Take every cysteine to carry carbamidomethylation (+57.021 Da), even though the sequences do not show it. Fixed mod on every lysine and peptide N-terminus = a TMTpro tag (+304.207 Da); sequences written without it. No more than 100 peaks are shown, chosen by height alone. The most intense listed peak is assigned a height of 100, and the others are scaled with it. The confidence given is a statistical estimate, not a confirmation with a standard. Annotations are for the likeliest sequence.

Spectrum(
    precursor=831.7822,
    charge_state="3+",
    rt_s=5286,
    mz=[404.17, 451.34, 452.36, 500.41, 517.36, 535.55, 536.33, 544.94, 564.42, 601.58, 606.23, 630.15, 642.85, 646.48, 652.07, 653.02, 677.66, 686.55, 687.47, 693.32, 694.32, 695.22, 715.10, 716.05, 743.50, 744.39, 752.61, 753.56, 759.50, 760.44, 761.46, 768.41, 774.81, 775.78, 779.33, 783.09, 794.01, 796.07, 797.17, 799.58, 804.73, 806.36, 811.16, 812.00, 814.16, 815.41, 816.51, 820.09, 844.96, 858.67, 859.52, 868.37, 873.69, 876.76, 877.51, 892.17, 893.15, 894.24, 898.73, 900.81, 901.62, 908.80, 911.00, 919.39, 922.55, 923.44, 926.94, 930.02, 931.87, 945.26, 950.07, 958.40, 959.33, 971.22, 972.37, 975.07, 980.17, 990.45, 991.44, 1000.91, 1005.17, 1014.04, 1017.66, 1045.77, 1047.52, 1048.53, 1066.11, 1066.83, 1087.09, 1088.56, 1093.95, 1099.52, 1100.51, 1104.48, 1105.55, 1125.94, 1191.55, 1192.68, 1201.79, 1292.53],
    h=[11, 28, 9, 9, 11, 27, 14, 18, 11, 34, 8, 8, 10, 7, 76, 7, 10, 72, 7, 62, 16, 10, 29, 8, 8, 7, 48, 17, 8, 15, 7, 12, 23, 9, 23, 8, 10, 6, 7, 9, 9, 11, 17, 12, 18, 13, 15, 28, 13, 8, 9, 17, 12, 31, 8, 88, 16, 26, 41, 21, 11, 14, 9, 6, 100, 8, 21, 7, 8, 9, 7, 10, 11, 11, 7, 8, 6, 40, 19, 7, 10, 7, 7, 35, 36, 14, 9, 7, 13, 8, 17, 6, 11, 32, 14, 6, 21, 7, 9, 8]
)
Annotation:
892.17 b17-H2O²⁺
652.07 b11²⁺
686.55 b12-H2O²⁺
693.32 y7
752.61 b14²⁺
990.45 y10
1047.52 y11
1045.77 b20²⁺
601.58 b10²⁺
1104.48 y12
715.10 b13-H2O²⁺
1191.55 y13
991.44 y10+i
811.16 y18²⁺
694.32 y7+i
760.44 b5
1105.55 y12+i
1048.53 y11+i
404.17 y4
806.36 y8
971.22 b19-H2O²⁺
517.36 b2
1201.79 b10
606.23 y6
1292.53 y14
1088.56 b9
1017.66 b8
1192.68 y13+i
761.46 b5+i
Top hit: LVSGVLGSALTSGGPSLSAMGN[Deamidated]GR [0.90]
Elemental formula: C99[13C]7H182N28[15N]2O36S
Calculated mass: 2492.3229 Da
Precursor error: +0.7 ppm
Intensity explained: 44%
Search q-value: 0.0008
Protein's organism: Homo sapiens
Stretches of unproven order: L1-V2, S3-V5, G7-S8, P15-S16, A19-M20, G21-R24

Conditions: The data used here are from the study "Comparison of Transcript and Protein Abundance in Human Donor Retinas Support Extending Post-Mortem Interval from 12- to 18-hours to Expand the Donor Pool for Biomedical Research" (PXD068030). Sample: Homo sapiens. Experimental condition: material: retina (macular punch inferior to fovea); mixed in multiplex: post-mortem interval 12 h and 18 h, 7 donors; fraction: high pH fraction 33% acetonitrile. Protease for the digest: trypsin. MS/MS on Orbitrap Eclipse, fragmentation by CID. The fragment scans are low resolution (about ±0.5 m/z).